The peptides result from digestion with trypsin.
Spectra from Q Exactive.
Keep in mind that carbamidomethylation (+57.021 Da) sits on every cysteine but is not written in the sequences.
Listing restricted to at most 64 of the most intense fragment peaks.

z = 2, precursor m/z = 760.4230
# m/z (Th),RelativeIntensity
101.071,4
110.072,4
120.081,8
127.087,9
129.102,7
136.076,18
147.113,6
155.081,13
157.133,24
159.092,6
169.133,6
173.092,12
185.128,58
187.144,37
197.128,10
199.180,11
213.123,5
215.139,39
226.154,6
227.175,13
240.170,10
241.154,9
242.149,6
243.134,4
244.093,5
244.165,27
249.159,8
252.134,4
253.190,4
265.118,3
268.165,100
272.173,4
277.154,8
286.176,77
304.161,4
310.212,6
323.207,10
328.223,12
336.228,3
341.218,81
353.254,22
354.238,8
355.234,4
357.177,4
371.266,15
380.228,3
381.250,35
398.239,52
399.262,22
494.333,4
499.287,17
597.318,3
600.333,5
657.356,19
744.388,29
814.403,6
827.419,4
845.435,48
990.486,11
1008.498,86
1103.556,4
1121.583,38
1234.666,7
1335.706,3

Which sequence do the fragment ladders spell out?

With m/z 760.4230 and charge 2+, the precursor has a neutral mass of 1518.831 Da.

Here is the y series, read from the C-terminus and starting from water plus a proton (19.018):
y1 147.113: +128.095 = K
y2 244.165: +97.052 = P
y3 341.218: +97.053 = P
y4 398.239: +57.021 = G
y5 499.287: +101.048 = T
y6 600.333: +101.046 = T
y7 657.356: +57.023 = G
y8 744.388: +87.032 = S
y9 845.435: +101.047 = T
y10 1008.498: +163.063 = Y
y11 1121.583: +113.085 = L/I
y12 1234.666: +113.083 = L/I
y13 1335.706: +101.040 = T
Going from the last y ion to the whole peptide (MH+): 184.13 = a gap that fits A + L/I (order open)

We read the b series from the N-terminus, starting from a proton (1.007):
b2 185.128: +184.121 = a gap that fits A + L/I (order open)
b3 286.176: +101.048 = T
b4 399.262: +113.086 = L/I

Sequence with mass gaps: {184.121}TLLYTSGTTGPPK. Read L as L or I.

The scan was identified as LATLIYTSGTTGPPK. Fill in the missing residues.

The gap of 184.121 is LA, calculated 184.121.
Whole peptide: calculated 1518.829 Da, measured 1518.831.

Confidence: confident
Marked peaks: internal GP-CO at 127.087; y1-H2O at 129.102; imm. Y at 136.076; y1 at 147.113; internal GP at 155.081; a2 at 157.133; internal AT at 173.092; b2 at 185.128; internal TL-CO at 187.144; internal TL-H2O at 197.128; internal LI-CO at 199.180; internal TL at 215.139; y2-H2O at 226.154; internal LI at 227.175; y2 at 244.165; internal IY-CO at 249.159; internal GPP at 252.134; internal YT at 265.118; b3-H2O at 268.165; internal IY at 277.154; b3 at 286.176; internal TLI-H2O at 310.212; y3-H2O at 323.207; internal TLI at 328.223; y3 at 341.218; internal TTGP at 357.177; a4 at 371.266; y4-H2O at 380.228; b4-H2O at 381.250; y4 at 398.239; b4 at 399.262; b5-H2O at 494.333; y5 at 499.287; y6 at 600.333; y7 at 657.356; y8 at 744.388; y9-H2O at 827.419; y9 at 845.435; y10-H2O at 990.486; y10 at 1008.498; y11 at 1121.583; y12 at 1234.666; y13 at 1335.706